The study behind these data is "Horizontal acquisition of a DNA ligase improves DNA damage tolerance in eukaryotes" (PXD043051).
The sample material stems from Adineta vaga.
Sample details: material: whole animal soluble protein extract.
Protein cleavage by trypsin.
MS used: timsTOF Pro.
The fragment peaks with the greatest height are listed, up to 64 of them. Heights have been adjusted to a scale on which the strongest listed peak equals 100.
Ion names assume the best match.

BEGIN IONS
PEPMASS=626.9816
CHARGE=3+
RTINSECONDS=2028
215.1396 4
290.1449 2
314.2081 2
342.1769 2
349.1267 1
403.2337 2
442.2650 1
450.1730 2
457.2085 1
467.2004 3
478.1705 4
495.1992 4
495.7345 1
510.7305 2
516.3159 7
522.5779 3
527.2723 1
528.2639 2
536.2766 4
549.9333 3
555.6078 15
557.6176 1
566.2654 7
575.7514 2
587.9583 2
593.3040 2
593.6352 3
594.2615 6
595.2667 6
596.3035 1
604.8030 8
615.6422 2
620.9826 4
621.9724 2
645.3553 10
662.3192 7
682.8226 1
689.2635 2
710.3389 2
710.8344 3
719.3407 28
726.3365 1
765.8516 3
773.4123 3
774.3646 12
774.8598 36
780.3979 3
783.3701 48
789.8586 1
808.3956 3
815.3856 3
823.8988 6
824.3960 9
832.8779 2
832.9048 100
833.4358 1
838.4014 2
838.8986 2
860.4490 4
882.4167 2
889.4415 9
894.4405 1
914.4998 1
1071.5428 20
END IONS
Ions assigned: 215.1396 is b2, 290.1449 is y2, 314.2081 is b3, 342.1769 is int(VQN), 403.2337 is y3, 442.2650 is b4, 457.2085 is int(VQND), 495.1992 is int(QNDH), 516.3159 is y4, 527.2723 is y9-18(2+), 536.2766 is y9(2+), 555.6078 is y14(3+), 593.3040 is y15(3+), 593.6352 is y15(3+)+i, 604.8030 is y10(2+), 620.9826 is p-18(3+), 645.3553 is y5, 662.3192 is y11(2+), 710.3389 is y12-18(2+), 710.8344 is y12-17(2+), 719.3407 is y12(2+), 773.4123 is y6, 774.3646 is y13-18(2+), 774.8598 is y13-17(2+), 780.3979 is a7, 783.3701 is y13(2+), 808.3956 is b7, 823.8988 is y14-18(2+), 824.3960 is y14-17(2+), 832.9048 is y14(2+), 860.4490 is y7, 889.4415 is y15(2+), 1071.5428 is y9
Best hit: TLVQNDHPNSQEILDR (99%)
Chemical formula: C78H127N25O29; Mass error: -0.1 ppm; Explained intensity: 83%; Bonds covered: 13 of 15; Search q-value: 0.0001; Measured neutral mass: 1877.923 Da